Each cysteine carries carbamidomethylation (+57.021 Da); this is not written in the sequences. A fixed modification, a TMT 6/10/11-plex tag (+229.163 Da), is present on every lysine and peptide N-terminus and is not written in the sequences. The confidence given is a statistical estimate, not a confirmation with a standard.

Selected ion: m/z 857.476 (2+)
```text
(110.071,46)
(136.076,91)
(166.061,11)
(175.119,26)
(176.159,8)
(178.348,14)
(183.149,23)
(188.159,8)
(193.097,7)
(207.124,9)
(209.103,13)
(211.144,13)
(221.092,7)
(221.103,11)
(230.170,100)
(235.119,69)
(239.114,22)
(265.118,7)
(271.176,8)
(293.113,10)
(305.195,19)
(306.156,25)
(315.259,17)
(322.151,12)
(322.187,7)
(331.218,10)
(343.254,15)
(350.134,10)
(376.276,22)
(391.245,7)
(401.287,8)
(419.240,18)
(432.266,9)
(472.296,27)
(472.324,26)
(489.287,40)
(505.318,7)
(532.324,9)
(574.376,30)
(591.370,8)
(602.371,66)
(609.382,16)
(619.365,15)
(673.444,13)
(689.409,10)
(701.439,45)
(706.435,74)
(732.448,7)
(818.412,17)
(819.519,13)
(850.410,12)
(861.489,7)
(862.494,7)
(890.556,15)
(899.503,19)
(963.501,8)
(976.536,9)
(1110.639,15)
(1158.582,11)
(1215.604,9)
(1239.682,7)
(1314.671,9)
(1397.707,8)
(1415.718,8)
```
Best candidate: IEFLENAYEK
Posterior probability: 85%
Not ruled out: none
Formula: C74[13C]8H126N14[15N]2O23 | Explained intensity: 26% | Observed mass: 1712.937 Da | Specificity: one end was not made by the enzyme | Order not shown by the fragments: N6-Y8
Fragment matches: 230.170: intact tag, 136.076: Imm-Y, 472.296: b2, 376.276: y1, 315.259: a1, 619.365: b3, 343.254: b1, 591.370: a3, 732.448: b4, 862.494: b5 isotope, 861.489: b5, 505.318: y2

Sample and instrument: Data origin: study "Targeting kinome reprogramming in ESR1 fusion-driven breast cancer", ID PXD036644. Organisms in this study: Homo sapiens and Mus musculus. Sample conditions: material: patient-derived xenograft tumor; clinical group: ER-positive breast cancer; fraction: 04. Proteins were proteolysed with trypsin. The spectra come from LTQ Orbitrap, and fragmentation was by HCD.